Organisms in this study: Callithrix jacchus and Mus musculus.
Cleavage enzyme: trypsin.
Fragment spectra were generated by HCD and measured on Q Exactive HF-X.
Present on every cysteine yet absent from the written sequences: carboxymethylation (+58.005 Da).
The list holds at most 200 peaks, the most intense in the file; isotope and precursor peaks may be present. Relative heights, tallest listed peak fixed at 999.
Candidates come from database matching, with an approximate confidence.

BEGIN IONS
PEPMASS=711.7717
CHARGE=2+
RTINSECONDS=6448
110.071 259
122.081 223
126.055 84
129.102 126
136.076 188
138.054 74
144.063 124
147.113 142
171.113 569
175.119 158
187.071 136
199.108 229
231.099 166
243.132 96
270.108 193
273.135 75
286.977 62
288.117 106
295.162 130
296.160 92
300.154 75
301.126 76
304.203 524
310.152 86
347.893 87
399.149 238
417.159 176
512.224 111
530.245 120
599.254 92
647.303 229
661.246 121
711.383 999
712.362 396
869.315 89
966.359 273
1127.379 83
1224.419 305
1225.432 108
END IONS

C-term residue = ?
Residue: arginine (R).

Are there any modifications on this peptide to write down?
Negative.

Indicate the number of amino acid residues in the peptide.
Length: 12 residues.

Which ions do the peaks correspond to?
  171.11 a2
  175.12 y1
  199.11 b2
  296.16 b3
  661.25 y11 2+
  869.32 y7
  966.36 y8
  1127.38 y9
  1224.42 y10
  1225.43 y10 13C

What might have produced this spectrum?
* TPPCPPSCSCTR 0.99